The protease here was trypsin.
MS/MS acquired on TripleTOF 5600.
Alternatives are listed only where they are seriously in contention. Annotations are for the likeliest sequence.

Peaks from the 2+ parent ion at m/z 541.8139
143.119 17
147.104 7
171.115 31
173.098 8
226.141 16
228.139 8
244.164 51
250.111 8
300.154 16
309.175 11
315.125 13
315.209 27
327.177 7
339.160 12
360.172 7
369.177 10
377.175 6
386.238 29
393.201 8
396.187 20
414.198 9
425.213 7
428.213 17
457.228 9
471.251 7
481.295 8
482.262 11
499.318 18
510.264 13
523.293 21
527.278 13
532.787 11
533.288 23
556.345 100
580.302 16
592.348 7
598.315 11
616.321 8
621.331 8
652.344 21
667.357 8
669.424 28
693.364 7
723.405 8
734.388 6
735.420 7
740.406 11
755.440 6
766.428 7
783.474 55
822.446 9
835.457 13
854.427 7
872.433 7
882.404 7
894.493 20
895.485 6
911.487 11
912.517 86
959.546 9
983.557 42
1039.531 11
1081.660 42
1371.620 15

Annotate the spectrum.
244.164: y2+
315.209: y3+
386.238: y4+
499.318: y5+
556.345: y6+
669.424: y7+
783.474: y8+
912.517: y9+
983.557: y10+
171.115: b2+
300.154: b3+
414.198: b4+
527.278: b5+
894.493: y9-H2O+
895.485: y9-NH3+
396.187: b4-H2O+
510.264: b5-NH3+
822.446: b9-NH3+
143.119: a2+
428.213: internal AENL

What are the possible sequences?
VAENLGLAAPK
Chance of being right: 99%

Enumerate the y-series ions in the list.
y2, y3, y4, y5, y6, y7, y8, y9 and y10.

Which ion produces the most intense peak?
mz=556.345; ion=y6+; description=the last 6 residues (GLAAPK), charge 1+